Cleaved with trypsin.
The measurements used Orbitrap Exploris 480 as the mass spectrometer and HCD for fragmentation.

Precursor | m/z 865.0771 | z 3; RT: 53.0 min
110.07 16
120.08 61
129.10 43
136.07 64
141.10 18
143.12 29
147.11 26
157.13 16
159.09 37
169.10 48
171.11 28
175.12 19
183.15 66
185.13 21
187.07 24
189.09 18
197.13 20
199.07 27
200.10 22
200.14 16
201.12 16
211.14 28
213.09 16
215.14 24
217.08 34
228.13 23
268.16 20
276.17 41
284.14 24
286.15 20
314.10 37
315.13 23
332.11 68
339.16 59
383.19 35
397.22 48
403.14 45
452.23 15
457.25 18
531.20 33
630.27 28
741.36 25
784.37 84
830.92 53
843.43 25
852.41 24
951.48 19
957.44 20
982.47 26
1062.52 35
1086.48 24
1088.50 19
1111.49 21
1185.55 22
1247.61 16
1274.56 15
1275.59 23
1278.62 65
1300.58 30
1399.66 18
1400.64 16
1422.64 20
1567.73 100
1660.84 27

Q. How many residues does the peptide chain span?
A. It has 22 residues.

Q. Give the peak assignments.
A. 147.11 (y1 +K), 457.25 (y3 +YF), 741.36 (y5 +HF), 957.44 (y7 +TD), 1086.48 (y8 +E), 1185.55 (y9 +V), 1300.58 (y10 +D), 1399.66 (y11 +V), 1567.73 (y13 +PA), 784.37 (y13²⁺), 982.47 (y16²⁺ +WPI), 217.08 (b2 +DT), 332.11 (b3 +D), 403.14 (b4 +A), 531.20 (b5 +Q), 630.27 (b6 +V), 129.10 (y1-H2O), 199.07 (b2-H2O), 314.10 (b3-H2O), 189.09 (a2), 141.10 (PA-CO internal), 143.12 (AV-CO internal), 169.10 (PA internal), 171.11 (AV internal), 183.15 (PI-CO internal), 187.07 (DA internal), 200.10 (AQ internal), 200.14 (QV-CO internal), 211.14 (PI internal), 228.13 (QV internal), 268.16 (PAV internal), 284.14 (WP internal), 286.15 (VW internal), 383.19 (PAVD internal), 397.22 (WPI internal), 110.07 (imm(H)), 120.08 (imm(F)), 136.07 (imm(Y)), 159.09 (imm(W))

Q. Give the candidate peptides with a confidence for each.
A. DTDAQVWPIPAVDVETDHFYFK
Probability: 0.99

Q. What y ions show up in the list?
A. y1, y3, y5, y7, y8, y9, y10, y11, y13 and y16.

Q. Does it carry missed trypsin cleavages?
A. Missed sites: 0.